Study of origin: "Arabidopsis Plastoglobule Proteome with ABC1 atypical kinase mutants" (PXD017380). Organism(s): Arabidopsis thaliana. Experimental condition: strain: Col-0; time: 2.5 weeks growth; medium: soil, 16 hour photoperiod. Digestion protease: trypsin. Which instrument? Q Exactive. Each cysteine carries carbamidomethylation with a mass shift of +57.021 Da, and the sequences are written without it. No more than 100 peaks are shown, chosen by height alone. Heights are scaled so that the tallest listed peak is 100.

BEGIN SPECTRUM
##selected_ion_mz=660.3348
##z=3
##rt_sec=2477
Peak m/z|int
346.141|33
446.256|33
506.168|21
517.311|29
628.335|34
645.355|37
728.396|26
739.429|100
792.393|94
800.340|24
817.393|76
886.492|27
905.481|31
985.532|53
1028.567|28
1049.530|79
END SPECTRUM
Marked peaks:
ion	m/z
y4	446.26
y6	645.36
y7	792.39
y8	905.48
y10	1049.53
b7	817.39
y6-NH3	628.34
y7-CH4SO	728.40
y10-CH4SO	985.53
b7-NH3	800.34
Peptide matches:
1) LVVM(ox)DNELGSLM(ox)QALEGK (confidence 90%)
Modified residues: oxidation on M4 and oxidation on M12
Elemental formula: C83H143N21O30S2
Mass error: +3.8 ppm
Backbone bonds with an ion: 6 of 17
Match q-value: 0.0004
Measured neutral mass: 1977.983 Da
Order not fixed by the main ion series: L1-E7, G9-S10, Q13-A14, L15-K18